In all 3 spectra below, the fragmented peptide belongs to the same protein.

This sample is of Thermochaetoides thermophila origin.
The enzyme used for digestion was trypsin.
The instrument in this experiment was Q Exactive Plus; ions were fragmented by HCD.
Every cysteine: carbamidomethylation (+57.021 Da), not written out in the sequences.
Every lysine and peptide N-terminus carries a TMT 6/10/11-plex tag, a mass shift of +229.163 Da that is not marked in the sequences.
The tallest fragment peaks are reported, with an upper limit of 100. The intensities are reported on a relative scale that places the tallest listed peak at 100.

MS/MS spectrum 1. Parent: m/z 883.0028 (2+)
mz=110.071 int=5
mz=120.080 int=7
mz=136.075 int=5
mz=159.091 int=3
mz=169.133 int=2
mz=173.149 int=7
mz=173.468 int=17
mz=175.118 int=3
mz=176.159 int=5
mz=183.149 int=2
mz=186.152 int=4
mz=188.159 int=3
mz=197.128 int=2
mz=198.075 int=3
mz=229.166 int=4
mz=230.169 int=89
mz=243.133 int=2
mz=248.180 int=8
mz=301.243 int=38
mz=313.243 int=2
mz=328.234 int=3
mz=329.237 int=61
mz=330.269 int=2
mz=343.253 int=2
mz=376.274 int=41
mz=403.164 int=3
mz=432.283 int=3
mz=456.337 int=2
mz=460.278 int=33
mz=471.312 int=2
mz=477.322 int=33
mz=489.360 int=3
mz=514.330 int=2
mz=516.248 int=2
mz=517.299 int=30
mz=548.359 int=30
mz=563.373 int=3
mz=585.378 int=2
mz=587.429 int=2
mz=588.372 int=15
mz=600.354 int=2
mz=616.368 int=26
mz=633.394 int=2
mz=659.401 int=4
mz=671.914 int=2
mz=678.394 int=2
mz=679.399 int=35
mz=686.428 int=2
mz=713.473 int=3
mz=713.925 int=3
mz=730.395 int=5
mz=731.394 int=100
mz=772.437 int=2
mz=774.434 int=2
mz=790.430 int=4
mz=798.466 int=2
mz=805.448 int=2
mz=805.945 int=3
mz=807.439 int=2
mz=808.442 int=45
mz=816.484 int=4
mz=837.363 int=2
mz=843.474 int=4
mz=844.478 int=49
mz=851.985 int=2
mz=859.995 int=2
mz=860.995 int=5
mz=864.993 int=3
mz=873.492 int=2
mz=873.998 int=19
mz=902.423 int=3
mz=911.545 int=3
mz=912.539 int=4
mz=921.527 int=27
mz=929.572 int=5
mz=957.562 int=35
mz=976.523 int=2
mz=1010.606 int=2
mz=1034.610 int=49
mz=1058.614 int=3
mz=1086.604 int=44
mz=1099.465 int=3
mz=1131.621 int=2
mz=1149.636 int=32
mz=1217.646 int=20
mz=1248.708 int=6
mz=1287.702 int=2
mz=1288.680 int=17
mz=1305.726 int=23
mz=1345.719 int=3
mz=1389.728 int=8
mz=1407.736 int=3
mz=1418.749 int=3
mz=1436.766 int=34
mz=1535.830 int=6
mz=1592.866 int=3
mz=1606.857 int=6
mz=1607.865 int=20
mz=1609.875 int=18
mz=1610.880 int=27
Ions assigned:
ion	m/z
y1+	376.274
y2+	477.322
y3+	548.359
y4+	679.399
y5+	808.442
y6+	921.527
y7+	1034.610
y8+	1149.636
y9+	1248.708
y10+	1305.726
y11+	1436.766
b1+	329.237
b2+	460.278
b3+	517.299
b4+	616.368
b5+	731.394
b6+	844.478
b7+	957.562
b8+	1086.604
b9+	1217.646
b10+	1288.680
b11+	1389.728
y5-H2O+	790.430
y8-H2O+	1131.621
y11-H2O+	1418.749
a1+	301.243
a2+	432.283
a4+	588.372
a6+	816.484
a7+	929.572
a8+	1058.614
p-H2O++	873.998
int. IE	243.133
int. MGVD	403.164
cleaved tag	230.169
Top hit: VMGVDLIEMATK [almost certain, 99%]

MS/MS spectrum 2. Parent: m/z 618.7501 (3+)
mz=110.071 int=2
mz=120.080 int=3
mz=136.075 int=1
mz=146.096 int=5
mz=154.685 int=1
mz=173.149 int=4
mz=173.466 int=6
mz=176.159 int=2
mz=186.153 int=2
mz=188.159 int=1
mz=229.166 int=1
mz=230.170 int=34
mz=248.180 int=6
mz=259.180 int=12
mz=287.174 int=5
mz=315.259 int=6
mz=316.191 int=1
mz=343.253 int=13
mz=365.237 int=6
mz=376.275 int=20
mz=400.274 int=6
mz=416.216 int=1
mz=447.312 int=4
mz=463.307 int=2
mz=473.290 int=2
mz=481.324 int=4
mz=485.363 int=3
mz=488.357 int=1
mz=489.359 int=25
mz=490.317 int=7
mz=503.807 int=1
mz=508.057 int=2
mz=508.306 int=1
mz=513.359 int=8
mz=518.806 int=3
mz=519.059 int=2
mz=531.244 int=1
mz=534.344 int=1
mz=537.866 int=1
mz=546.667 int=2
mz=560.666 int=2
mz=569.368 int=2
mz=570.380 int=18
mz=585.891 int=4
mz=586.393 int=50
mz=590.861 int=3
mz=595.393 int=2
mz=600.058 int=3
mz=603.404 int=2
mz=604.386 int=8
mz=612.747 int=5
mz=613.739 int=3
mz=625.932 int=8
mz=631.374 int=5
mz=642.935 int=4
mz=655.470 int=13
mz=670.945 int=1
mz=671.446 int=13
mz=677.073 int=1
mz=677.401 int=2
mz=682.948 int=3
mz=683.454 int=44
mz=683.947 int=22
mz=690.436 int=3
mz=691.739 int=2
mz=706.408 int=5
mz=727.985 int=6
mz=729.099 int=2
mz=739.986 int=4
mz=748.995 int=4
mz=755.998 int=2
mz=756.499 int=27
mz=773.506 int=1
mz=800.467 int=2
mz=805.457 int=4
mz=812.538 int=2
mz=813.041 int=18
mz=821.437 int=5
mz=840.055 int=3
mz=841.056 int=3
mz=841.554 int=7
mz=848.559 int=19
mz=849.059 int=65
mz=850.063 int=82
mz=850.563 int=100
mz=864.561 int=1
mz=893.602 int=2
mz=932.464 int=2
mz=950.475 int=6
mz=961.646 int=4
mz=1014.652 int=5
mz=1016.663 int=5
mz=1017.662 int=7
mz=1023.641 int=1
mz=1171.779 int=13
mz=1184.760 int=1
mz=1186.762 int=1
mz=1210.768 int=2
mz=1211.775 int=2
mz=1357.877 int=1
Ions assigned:
ion	m/z
y1+	376.275
y2+	489.359
y3+	604.386
y4+	961.646
y4++	481.324
y5++	537.866
y6+	1171.779
y6++	586.393
y7++	642.935
y8++	671.446
y9++	727.985
y10++	756.499
b1+	343.253
b2+	400.274
b3+	513.359
b4+	570.380
b7+	893.602
b8++	625.932
b10++	739.986
a1+	315.259
a3+	485.363
p-H2O+++	612.747
cleaved tag	230.170
Top hit: LGLGIPLKDIK [almost certain, 99%]

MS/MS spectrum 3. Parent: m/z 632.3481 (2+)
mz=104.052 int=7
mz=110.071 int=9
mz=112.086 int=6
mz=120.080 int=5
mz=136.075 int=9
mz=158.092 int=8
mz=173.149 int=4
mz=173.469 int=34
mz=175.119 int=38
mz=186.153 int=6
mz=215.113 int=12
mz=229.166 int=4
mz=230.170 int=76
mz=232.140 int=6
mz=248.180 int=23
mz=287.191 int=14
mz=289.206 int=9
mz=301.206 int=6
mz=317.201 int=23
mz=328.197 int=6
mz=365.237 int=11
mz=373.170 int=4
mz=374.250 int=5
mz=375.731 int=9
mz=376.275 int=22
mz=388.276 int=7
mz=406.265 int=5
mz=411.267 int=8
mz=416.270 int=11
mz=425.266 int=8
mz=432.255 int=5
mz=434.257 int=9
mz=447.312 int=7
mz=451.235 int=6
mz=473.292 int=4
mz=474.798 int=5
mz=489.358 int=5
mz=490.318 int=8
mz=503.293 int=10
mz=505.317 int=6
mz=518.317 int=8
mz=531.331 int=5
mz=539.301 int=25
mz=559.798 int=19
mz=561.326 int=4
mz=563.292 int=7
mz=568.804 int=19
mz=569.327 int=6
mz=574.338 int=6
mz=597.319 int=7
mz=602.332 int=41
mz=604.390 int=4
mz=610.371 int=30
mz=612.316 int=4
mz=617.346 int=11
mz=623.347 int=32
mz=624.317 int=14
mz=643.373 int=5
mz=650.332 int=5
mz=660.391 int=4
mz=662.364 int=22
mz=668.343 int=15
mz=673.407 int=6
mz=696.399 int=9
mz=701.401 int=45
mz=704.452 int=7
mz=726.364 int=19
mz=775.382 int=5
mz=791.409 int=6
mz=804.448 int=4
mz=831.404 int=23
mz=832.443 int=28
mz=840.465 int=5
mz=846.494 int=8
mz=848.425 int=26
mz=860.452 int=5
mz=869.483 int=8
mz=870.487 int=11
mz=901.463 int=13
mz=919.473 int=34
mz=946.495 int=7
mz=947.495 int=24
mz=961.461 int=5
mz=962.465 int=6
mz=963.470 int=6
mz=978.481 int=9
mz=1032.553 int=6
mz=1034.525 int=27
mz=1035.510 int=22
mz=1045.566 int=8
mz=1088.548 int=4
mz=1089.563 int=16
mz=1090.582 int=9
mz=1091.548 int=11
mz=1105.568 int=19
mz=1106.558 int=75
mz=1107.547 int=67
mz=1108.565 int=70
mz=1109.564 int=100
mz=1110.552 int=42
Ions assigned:
ion	m/z
y1+	175.119
y2+	232.140
y4+	432.255
y5+	563.292
y6+	662.364
y7+	791.409
y8+	848.425
y9+	947.495
b1+	317.201
b2+	416.270
b3+	473.292
b4+	602.332
b5+	701.401
b6+	832.443
b7+	919.473
b8+	1032.553
y1-NH3+	158.092
y2-NH3+	215.113
y3-NH3+	328.197
y8-NH3+	831.404
b7-H2O+	901.463
a1+	289.206
a2+	388.276
a4+	574.338
a5+	673.407
a6+	804.448
p-H2O++	623.347
imm M	104.052
imm R-NH3	112.086
cleaved tag	230.170
Top hit: SVGEVMSIGR [almost certain, 99%]

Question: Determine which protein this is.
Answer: Pyrimidine-specific carbamoyl phosphate synthase-aspartate carbamoyl transferase (CTHT_0032600, G0S583, Chaetomium thermophilum).